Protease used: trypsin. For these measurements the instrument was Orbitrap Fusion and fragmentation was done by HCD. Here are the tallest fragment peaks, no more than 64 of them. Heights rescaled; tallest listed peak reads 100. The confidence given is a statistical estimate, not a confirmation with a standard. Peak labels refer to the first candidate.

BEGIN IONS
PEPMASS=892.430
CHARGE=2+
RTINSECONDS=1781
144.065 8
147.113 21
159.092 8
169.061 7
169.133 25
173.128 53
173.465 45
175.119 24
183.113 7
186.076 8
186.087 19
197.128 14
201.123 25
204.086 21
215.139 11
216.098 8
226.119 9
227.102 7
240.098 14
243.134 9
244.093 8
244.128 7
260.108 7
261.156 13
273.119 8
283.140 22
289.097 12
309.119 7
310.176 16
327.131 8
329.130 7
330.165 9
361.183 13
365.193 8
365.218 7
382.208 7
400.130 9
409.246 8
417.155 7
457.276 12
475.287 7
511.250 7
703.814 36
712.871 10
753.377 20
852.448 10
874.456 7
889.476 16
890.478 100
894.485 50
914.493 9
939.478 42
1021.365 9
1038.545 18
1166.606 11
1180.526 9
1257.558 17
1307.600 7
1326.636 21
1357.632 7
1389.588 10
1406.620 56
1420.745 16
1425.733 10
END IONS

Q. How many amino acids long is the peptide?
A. Peptide length = 15 residues.

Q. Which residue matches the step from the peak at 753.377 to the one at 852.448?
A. The separation is 99.071, consistent with valine (V) at residue mass 99.068.

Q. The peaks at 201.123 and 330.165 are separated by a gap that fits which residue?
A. The residue matching the gap of 129.042 is glutamate (E), residue mass 129.043.

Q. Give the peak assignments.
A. 147.113 = y(1) +K, 310.176 = y(2) +Y, 409.246 = y(3) +V, 753.377 = y(6) +NET, 852.448 = y(7) +V, 939.478 = y(8) +S, 1038.545 = y(9) +V, 1166.606 = y(10) +Q, 1326.636 = y(11) +C(+57.02), 201.123 = b(2) +TV, 330.165 = b(3) +E, 183.113 = b(2)-H2O, 173.128 = a(2), 417.155 = internal-QC(+57.02)Q

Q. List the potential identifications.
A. TVEQC(+57.02)QVSVNETVYK [99%]

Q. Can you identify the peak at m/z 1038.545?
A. The peak at m/z 1038.545 is y(9): the last 9 residues (VSVNETVYK), charge 1+.